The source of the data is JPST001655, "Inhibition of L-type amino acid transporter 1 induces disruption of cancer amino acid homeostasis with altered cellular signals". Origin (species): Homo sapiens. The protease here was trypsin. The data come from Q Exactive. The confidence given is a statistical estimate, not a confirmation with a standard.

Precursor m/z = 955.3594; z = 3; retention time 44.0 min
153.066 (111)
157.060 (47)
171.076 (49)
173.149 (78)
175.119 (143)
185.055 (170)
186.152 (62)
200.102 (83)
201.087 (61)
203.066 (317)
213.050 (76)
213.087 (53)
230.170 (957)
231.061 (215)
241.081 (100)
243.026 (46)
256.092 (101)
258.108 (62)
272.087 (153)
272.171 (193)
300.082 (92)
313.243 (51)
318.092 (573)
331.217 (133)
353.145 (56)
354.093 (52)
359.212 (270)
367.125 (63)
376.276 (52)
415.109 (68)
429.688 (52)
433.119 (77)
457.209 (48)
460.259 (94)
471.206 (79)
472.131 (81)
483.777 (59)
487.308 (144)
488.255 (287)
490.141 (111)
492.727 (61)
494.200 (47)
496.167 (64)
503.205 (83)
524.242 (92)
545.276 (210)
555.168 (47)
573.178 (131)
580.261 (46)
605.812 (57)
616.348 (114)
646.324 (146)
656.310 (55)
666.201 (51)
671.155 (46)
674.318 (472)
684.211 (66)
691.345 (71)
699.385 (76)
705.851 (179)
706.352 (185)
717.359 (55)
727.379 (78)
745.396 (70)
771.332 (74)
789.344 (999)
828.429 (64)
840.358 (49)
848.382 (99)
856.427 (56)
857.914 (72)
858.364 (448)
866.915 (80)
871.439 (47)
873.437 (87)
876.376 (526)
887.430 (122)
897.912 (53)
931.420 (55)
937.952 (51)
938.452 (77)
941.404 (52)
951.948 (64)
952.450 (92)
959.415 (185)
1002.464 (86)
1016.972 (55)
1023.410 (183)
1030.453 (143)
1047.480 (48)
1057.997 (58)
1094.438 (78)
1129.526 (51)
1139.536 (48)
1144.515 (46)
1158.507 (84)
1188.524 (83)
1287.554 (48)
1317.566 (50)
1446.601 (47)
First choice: [TMT6plex]-EEGEDSM[Oxidation]AQEEK[TMT6plex]EET[Phospho]GDDS[Phospho]D
Match probability: 0.95
Modified residues: a TMT 6/10/11-plex tag on the N-terminus, oxidation on M7, a TMT 6/10/11-plex tag on K12, phosphorylation on T15 and phosphorylation on S19 | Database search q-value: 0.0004 | Protein match: WD repeat-containing protein 55 (WDR55, Q9H6Y2) | Position in protein: 364-383 | Protein's organism: Homo sapiens | Measured neutral mass: 2863.056 Da
Labelled peaks: 789.344 -> b5, 230.170 -> whole tag, 318.092 -> y3-H3PO4, 876.376 -> b6, 674.318 -> b4, 858.364 -> b6-H2O, 203.066 -> y2-H3PO4, 488.255 -> b2, 359.212 -> b1, 231.061 -> int DD, 545.276 -> b3, 959.415 -> b7-CH4SO, 1023.410 -> b7, 646.324 -> a4, 487.308 -> int EK[TMT6plex], 1030.453 -> b8-CH4SO, 331.217 -> a1, 616.348 -> int EEK[TMT6plex], 490.141 -> y5-H3PO4, 848.382 -> a6, 460.259 -> a2, 1158.507 -> b9-CH4SO, 200.102 -> int AQ, 1094.438 -> b8, 433.119 -> y4-H3PO4, 771.332 -> b5-H2O, 745.396 -> int EEK[TMT6plex]E, 258.108 -> int QE, 656.310 -> b4-H2O, 1287.554 -> b10-CH4SO, 671.155 -> y6-H3PO4